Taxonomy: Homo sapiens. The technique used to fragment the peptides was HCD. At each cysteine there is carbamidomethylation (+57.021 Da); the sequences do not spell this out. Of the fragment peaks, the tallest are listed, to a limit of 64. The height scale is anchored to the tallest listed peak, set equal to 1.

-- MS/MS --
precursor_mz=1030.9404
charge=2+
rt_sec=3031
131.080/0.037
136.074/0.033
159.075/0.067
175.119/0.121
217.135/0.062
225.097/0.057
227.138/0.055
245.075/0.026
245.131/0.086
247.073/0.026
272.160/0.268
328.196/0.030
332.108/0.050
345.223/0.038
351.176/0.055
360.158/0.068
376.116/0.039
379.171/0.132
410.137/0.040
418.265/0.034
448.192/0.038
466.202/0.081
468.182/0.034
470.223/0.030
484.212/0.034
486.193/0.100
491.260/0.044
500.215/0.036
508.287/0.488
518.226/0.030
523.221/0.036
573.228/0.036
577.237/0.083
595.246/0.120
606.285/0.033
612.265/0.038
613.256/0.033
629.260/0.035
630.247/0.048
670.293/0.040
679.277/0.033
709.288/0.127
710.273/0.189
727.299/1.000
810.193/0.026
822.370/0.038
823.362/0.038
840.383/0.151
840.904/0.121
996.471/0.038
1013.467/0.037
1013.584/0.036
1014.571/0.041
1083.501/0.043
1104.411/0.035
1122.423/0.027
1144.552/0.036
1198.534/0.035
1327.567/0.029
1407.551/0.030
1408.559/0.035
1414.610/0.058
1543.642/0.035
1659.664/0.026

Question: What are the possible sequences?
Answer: SALMDESEDSGVIPGSHSEN
Match probability: 0.99
Close rivals: nothing close

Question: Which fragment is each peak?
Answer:
y4 486.193
y5 573.228
y6 630.247
y7 727.299
y8 840.383
y10 996.471
y11 1083.501
y12 1198.534
y13 1327.567
y14 1414.610
y15 1543.642
b2 159.075
b3 272.160
b5 518.226
b11 1122.423
y2-NH3 245.075
y3-NH3 332.108
y4-H2O 468.182
y7-H2O 709.288
y7-NH3 710.273
y8-H2O 822.370
y8-NH3 823.362
b5-H2O 500.215
b6-H2O 629.260
b11-H2O 1104.411
a2 131.080
int. LM-CO 217.135
int. SH 225.097
int. LM 245.131
int. MD 247.073
int. LMD 360.158
int. MDE 376.116
int. PGSH 379.171
int. PGSHS 466.202
int. PGSHSE 595.246